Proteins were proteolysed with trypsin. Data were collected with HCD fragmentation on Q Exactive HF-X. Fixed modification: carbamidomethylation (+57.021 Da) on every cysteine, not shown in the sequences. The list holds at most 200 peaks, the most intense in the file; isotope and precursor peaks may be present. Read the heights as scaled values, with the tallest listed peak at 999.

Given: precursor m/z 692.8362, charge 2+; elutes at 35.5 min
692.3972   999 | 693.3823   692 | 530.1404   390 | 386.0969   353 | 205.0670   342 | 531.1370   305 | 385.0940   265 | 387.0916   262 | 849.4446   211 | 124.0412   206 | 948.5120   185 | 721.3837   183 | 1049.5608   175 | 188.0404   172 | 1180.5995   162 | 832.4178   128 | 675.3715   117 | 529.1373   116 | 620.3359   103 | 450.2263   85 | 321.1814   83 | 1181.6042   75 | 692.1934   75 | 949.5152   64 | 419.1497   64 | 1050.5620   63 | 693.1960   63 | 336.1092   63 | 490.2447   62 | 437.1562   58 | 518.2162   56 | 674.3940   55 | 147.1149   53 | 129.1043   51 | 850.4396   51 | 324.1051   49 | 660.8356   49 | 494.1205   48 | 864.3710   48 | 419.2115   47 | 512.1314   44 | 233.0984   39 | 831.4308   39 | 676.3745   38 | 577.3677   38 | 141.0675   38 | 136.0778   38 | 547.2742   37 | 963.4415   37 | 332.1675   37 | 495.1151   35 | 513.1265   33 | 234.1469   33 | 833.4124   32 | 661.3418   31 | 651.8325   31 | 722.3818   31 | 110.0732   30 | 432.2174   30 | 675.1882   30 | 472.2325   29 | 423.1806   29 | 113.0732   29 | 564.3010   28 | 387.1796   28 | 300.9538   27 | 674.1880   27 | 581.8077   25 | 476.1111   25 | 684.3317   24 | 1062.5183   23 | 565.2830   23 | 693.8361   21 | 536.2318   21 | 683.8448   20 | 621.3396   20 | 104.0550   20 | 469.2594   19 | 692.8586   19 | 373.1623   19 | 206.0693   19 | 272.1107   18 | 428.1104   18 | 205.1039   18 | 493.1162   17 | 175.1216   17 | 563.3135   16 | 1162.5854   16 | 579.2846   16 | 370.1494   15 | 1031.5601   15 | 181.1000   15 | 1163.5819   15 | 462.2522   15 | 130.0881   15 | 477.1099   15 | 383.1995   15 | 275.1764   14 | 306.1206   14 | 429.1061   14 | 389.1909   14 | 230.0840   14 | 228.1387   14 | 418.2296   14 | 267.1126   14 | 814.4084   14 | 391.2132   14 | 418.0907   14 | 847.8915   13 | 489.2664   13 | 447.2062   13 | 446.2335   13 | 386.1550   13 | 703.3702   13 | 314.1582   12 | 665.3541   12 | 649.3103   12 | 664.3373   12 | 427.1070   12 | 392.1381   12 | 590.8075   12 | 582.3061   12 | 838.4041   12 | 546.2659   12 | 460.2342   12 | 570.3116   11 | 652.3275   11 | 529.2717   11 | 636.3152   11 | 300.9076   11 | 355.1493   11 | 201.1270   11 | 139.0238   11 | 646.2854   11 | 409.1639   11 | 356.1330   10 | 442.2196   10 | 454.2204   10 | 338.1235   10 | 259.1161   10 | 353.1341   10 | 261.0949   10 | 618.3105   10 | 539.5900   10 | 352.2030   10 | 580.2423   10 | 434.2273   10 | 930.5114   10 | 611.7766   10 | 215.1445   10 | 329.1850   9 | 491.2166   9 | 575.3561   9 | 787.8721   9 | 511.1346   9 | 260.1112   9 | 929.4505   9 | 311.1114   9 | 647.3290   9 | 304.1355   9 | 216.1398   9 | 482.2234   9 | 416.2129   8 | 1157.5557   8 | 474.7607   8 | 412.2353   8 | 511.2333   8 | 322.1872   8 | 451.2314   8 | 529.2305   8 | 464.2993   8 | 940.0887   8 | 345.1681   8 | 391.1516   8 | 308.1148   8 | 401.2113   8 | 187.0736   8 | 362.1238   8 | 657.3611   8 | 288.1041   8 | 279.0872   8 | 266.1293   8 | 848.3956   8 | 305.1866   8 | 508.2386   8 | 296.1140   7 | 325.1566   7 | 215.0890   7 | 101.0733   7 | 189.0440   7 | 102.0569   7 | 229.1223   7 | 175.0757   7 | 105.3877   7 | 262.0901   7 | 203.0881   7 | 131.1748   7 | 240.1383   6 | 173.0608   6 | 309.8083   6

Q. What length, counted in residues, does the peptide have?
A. Length: 13 residues.

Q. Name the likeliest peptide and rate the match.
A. GM[+15.9949]MTVQTGIESSK
Probability: 99%
Alternatives: nothing close

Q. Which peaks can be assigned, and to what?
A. y1 = 147.1149; y2 = 234.1469; y3 = 321.1814; y4 = 450.2263; y5 = 563.3135; y6 = 620.3359; y7 = 721.3837; y8 = 849.4446; y9 = 948.5120; y9^2 = 474.7607; y10 = 1049.5608; y11 = 1180.5995; y11^2 = 590.8075; b2 = 205.0670; b3 = 336.1092; b4 = 437.1562; b5 = 536.2318; y1-H2O = 129.1043; y1-NH3 = 130.0881; y2-H2O = 216.1398; y4-H2O = 432.2174; y7-H2O = 703.3702; y8-H2O = 831.4308; y8-NH3 = 832.4178; y10-H2O = 1031.5601; y11-H2O = 1162.5854; b2-CH4SO = 141.0675; b3-CH4SO = 272.1107; b4-CH4SO = 373.1623; b4-H2O = 419.1497; b5-CH4SO = 472.2325; b5-H2O = 518.2162; a3 = 308.1148; a4 = 409.1639; precursor-CH4SO^2 = 660.8356; int. MTV-H2O = 314.1582; int. TVQ = 329.1850; int. MTV = 332.1675; int. TGIE = 401.2113; immonium Q = 101.0733; immonium E = 102.0569; immonium M = 104.0550; b2 M+1 = 206.0693; y3 M+1 = 322.1872; y4 M+1 = 451.2314; y6 M+1 = 621.3396; precursor-CH4SO^2 M+1 = 661.3418; y7 M+1 = 722.3818; y9 M+1 = 949.5152; y10 M+1 = 1050.5620; y11-H2O M+1 = 1163.5819; y11 M+1 = 1181.6042

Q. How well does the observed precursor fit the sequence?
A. The calculated m/z is 692.8260, so the error is +14.8 ppm.

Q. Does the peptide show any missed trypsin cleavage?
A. Missed sites: 0.